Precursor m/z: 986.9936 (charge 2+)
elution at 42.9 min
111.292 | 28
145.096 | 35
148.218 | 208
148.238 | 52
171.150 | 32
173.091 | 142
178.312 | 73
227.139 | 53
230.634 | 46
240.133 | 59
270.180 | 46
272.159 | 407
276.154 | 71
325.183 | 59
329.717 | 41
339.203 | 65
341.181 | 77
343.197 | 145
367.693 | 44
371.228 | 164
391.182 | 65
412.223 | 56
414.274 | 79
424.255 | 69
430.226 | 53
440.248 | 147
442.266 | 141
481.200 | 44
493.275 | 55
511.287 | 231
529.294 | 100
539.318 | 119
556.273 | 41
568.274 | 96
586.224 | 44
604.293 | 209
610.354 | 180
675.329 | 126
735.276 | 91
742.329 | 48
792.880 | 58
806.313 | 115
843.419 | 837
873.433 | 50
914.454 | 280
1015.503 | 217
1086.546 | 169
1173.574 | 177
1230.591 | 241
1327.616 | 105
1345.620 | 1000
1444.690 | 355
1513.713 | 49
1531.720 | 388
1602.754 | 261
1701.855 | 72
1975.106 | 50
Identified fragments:
mz,ion
1345.620,y15
843.419,y9
272.159,b3
1531.720,y17
1444.690,y16
914.454,y10
1602.754,y18
1230.591,y14
511.287,b6-H2O
1015.503,y11
604.293,y6
610.354,b7-H2O
1173.574,y13
1086.546,y12
371.228,b4
173.091,b2
442.266,b5
675.329,y7
1327.616,y15-H2O
529.294,b6
341.181,internal ATAP
276.154,y2
424.255,b5-H2O
391.182,y3
240.133,internal APA
792.880,y18-H2O++
1513.713,y17-H2O
270.180,internal AVV
145.096,a2
Peptide: TAVVASVDGSATAPAAGGVDEK
Confidence: 99%
Competing matches: none in contention
Mods: none | Elemental formula: C82H137N23O33 | Monoisotopic mass: 1971.9749 Da | Explained intensity: 76% | Bond coverage: 16 of 21 | Protein match: BY PROTMAP: gi|472584583|gb|EMS22169.1| integral membrane DUF1751 family protein [Rhodosporidium toruloides NP11] gi|647399311|emb|CDR43895.1| RHTO0S08e07624g1_1 [Rhodosporidium toruloides] (FGENESH: predicted gene_5.569, A0A0K3CE05) | Location: 342-363 | Organism: Rhodotorula toruloides | Residues whose order the peaks leave open: T1-A2, P14-A15, G17-V19, E21-K22

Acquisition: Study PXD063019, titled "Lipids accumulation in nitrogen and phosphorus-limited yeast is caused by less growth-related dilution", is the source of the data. The study covers Yarrowia lipolytica and Rhodotorula toruloides. The sample: strain: IFO0880; material: cells; method: label-free data-dependent acquisition, Orbitrap Fusion Lumos. The enzyme used for digestion was trypsin. Fragmentation was carried out by HCD.